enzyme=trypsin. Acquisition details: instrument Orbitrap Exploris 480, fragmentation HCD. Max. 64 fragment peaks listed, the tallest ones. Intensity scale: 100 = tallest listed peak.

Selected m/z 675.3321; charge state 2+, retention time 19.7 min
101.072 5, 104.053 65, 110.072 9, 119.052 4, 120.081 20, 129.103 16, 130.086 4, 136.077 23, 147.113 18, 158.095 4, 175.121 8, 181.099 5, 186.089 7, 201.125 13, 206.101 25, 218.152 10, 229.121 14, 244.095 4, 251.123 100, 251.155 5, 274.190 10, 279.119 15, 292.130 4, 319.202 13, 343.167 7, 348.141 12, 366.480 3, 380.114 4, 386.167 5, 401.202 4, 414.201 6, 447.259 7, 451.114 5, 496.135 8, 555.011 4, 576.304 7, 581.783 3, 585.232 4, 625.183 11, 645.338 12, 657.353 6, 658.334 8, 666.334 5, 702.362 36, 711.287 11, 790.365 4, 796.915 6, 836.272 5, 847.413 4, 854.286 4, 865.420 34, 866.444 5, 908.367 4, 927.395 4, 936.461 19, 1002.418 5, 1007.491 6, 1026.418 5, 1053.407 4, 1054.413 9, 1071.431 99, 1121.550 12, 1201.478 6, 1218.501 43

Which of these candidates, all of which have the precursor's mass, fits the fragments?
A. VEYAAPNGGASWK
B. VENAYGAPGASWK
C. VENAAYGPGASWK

Final answer: C, VENAAYGPGASWK. Ion matches (b and y): 3 for A, 8 for B and 10 for C.

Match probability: 99%
Assigned peaks: 129.103 = y1-H2O+ | 130.086 = y1-NH3+ | 136.077 = imm Y | 147.113 = y1+ | 201.125 = a2+ | 229.121 = b2+ | 292.130 = int. AYG | 343.167 = b3+ | 386.167 = int. ENAA | 414.201 = b4+ | 645.338 = y6+ | 666.334 = prec-H2O++ | 702.362 = y7+ | 847.413 = y8-H2O+ | 865.420 = y8+ | 936.461 = y9+ | 1007.491 = y10+ | 1121.550 = y11+